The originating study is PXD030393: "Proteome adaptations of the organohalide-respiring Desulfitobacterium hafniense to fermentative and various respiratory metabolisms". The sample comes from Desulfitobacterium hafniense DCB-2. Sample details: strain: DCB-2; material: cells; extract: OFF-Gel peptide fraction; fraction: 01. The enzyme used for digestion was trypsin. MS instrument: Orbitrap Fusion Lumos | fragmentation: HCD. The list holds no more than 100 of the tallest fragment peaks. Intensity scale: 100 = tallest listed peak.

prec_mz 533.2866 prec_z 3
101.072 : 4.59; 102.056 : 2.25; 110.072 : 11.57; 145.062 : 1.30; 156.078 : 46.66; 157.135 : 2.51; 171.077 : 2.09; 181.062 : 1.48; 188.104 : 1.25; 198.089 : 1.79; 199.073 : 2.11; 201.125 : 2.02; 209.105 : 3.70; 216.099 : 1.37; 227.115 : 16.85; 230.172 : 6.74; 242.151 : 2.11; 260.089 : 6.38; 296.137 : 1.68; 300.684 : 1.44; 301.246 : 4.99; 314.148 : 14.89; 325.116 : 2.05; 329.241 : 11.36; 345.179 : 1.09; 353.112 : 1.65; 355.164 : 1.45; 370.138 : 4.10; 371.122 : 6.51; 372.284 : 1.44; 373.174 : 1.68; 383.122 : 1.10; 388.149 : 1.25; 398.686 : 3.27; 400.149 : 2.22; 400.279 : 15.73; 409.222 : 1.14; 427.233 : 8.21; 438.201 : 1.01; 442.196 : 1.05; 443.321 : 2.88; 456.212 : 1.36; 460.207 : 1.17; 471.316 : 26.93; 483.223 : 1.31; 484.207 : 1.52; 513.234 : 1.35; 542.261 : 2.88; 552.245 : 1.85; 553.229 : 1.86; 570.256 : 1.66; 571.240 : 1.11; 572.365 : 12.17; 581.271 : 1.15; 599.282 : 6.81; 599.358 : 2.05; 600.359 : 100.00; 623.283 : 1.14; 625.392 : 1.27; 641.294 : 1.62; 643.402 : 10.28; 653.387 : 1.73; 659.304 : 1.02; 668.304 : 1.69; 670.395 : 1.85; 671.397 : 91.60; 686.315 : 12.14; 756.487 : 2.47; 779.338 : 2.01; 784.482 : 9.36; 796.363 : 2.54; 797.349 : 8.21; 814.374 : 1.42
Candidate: (+229.16)-VAAEAIQSGDLSAH (very strong)
PTMs: a TMT 6/10/11-plex tag on the N-terminus
Molecular formula: C65[13C]4H113N18[15N]O24
Cleavages seen: 13 of 13
Protein match: Electron-transferring-flavoprotein dehydrogenase (Dhaf_2774, B8FX79)
Assignments: 101.072 [imm Q], 102.056 [imm E], 110.072 [imm H], 145.062 [internal-SG], 156.078 [y1], 188.104 [internal-QS-CO], 198.089 [internal-QS-H2O], 201.125 [internal-LS], 209.105 [y2-H2O], 216.099 [internal-QS], 227.115 [y2], 230.172 [tag ion], 242.151 [internal-IQ], 260.089 [internal-SGD], 296.137 [y3-H2O], 301.246 [a1], 314.148 [y3], 329.241 [b1], 372.284 [a2], 373.174 [internal-SGDL], 388.149 [internal-QSGD], 398.686 [y8-H2O^2], 400.279 [b2], 409.222 [y4-H2O], 427.233 [y4], 443.321 [a3], 471.316 [b3], 542.261 [y5], 572.365 [a4], 581.271 [y6-H2O], 599.282 [y6], 600.359 [b4], 643.402 [a5], 653.387 [b5-H2O], 668.304 [y7-H2O], 671.397 [b5], 686.315 [y7], 756.487 [a6], 784.482 [b6], 796.363 [y8-H2O], 797.349 [y8-NH3], 814.374 [y8]